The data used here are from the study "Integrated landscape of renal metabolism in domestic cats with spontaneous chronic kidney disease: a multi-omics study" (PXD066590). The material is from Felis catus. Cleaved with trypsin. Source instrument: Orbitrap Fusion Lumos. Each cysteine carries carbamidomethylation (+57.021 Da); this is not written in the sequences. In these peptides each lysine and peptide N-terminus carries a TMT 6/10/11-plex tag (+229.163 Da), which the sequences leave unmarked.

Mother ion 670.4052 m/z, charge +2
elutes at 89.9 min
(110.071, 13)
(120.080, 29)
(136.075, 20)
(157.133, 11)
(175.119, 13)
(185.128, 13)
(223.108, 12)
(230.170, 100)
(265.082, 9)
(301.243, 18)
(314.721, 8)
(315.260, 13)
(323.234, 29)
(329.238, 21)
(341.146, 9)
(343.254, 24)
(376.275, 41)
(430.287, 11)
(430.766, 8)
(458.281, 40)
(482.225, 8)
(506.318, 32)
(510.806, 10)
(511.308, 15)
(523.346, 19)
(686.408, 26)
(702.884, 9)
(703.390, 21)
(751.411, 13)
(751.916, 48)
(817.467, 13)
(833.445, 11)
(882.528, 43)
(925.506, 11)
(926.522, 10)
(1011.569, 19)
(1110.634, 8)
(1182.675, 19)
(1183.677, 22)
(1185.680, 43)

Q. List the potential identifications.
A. VEPVYFK (high, 98%)

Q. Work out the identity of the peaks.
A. 376.275 y1; 523.346 y2; 686.408 y3; 882.528 y5; 1011.569 y6; 329.238 b1; 458.281 b2; 817.467 b5; 506.318 y2-NH3; 301.243 a1; 430.287 a2; 120.080 imm F; 136.075 imm Y; 230.170 tag ion

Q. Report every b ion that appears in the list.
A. b1, b2 and b5.

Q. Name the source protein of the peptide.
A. superoxide dismutase (CYGB, A0ABI7YZ98), residues 119 to 125.